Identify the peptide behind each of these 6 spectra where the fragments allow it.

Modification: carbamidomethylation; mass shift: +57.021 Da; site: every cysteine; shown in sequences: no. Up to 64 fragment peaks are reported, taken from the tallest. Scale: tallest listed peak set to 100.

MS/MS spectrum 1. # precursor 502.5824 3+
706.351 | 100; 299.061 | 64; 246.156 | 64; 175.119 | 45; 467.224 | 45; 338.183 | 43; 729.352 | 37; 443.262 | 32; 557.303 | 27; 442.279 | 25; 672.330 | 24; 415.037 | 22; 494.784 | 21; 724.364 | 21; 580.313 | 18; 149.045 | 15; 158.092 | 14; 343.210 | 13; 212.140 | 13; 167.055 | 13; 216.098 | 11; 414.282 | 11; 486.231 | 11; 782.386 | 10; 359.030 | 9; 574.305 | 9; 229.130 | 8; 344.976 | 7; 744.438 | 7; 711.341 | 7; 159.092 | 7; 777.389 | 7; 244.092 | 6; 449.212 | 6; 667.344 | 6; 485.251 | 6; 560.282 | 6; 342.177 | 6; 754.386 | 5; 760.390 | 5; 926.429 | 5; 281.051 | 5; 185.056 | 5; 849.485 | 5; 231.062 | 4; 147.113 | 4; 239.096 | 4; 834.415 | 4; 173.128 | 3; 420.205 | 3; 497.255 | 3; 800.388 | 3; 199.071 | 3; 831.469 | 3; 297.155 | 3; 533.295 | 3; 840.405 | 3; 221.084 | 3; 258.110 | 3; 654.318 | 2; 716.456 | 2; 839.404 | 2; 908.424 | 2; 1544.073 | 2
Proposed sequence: not identified

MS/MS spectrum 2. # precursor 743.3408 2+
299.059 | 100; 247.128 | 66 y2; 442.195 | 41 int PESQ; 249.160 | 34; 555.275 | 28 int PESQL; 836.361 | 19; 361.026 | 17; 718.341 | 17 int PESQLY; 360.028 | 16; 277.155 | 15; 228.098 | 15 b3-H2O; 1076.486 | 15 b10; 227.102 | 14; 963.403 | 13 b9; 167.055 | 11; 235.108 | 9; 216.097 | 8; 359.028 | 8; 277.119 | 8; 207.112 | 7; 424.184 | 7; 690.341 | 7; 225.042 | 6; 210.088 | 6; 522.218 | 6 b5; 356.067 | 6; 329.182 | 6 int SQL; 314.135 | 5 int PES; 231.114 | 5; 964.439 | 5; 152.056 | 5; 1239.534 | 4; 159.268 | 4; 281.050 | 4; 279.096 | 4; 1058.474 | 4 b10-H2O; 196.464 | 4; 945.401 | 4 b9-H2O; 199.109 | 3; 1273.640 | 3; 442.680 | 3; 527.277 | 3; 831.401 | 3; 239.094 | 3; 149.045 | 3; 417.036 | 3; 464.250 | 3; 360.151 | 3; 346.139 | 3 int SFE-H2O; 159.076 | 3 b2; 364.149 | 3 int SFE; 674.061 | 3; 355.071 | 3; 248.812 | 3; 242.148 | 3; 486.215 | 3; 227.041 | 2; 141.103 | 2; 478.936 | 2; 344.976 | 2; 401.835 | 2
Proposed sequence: ASSFEPESQLYID (85%); alternatively something else (15%)
Theoretical neutral mass: 1484.6671 Da
Precursor mass error: -0.0 ppm
Explained intensity: 37%
Order not shown by the fragments: A1-S2, S3-E5, P6-Q9, I12-D13

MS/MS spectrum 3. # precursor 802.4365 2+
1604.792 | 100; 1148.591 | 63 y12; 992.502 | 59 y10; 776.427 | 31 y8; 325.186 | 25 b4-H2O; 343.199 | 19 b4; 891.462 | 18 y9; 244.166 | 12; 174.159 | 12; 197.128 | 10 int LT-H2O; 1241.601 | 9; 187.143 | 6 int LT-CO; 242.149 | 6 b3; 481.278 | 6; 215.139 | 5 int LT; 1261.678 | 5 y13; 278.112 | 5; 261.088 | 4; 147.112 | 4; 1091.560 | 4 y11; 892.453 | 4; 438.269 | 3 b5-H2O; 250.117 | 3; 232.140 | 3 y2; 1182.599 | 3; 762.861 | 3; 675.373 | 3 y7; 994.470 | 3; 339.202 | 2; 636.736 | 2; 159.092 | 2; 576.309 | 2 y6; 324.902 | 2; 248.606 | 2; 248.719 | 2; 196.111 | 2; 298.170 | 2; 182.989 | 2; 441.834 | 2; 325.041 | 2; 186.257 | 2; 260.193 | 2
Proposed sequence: GALTIGVTN(+0.98)TVGSSIGR (99%)
Theoretical neutral mass: 1602.8577 Da
Precursor mass error: +0.5 ppm
Explained intensity: 58%
Order not shown by the fragments: G1-L3, G12-I15, G16-R17

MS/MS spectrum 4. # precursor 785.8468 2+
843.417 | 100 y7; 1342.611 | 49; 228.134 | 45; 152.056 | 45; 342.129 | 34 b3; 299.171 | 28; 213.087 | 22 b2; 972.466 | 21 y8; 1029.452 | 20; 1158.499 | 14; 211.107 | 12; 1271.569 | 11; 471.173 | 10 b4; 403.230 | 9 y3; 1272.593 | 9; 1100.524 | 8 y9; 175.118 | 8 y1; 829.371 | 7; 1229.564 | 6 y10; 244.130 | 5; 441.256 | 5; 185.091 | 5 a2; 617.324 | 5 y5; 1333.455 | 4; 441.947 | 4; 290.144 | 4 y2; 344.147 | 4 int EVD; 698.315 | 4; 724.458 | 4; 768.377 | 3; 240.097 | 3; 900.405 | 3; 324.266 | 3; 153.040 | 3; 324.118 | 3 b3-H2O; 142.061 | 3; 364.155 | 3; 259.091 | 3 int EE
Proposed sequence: (+26.02)-EGEEQEPEVDIDR (90%)
Theoretical neutral mass: 1569.6795 Da
Precursor mass error: -0.3 ppm
Explained intensity: 45%
Order not shown by the fragments: E1-G2, P7-E8, V9-D10

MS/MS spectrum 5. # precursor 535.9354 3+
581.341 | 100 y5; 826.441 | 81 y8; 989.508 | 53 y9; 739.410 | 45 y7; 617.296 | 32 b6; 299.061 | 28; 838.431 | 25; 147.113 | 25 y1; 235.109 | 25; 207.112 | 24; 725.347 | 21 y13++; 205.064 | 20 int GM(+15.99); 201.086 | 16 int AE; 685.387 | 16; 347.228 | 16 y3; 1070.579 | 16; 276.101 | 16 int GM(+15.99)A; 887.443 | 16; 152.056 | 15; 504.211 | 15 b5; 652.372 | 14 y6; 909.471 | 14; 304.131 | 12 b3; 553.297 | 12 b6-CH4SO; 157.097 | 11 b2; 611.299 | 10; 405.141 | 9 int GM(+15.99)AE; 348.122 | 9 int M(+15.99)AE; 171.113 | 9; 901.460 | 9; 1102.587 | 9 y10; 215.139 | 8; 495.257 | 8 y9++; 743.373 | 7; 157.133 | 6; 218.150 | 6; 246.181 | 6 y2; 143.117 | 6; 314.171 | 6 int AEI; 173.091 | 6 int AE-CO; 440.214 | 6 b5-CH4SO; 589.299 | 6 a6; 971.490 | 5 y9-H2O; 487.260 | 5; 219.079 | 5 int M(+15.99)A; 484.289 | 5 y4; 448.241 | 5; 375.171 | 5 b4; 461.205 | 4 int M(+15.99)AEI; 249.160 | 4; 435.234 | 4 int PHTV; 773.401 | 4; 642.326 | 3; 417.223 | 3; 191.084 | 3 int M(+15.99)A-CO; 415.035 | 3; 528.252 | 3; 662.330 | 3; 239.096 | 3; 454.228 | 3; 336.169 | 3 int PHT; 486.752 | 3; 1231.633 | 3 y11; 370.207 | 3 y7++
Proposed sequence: VGM(+15.99)AEIYSSAPHTVK (99%)
Theoretical neutral mass: 1604.7868 Da
Precursor mass error: -1.5 ppm
Explained intensity: 68%
Order not shown by the fragments: V1-G2

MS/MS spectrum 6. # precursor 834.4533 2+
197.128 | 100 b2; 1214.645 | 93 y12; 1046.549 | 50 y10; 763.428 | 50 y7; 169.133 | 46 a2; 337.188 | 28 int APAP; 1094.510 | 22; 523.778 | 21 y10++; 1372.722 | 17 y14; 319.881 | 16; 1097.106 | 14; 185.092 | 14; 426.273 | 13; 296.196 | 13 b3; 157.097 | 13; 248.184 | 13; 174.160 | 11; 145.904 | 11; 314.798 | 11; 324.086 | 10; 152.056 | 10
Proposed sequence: PVVSAPAPADPLSTAFK (90%)
Theoretical neutral mass: 1666.8930 Da
Precursor mass error: -0.6 ppm
Explained intensity: 73%
Order not shown by the fragments: P1-V2, S4-A5, P6-A7, P8-D10, P11-K17

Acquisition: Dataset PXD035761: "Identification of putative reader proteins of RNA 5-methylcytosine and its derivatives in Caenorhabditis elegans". Sample source (organism): Caenorhabditis elegans. Digestion protease: trypsin. The instrument was Q Exactive. The peak lists were processed by MaxQuant, which moves fragments of known charge to their 1+ m/z.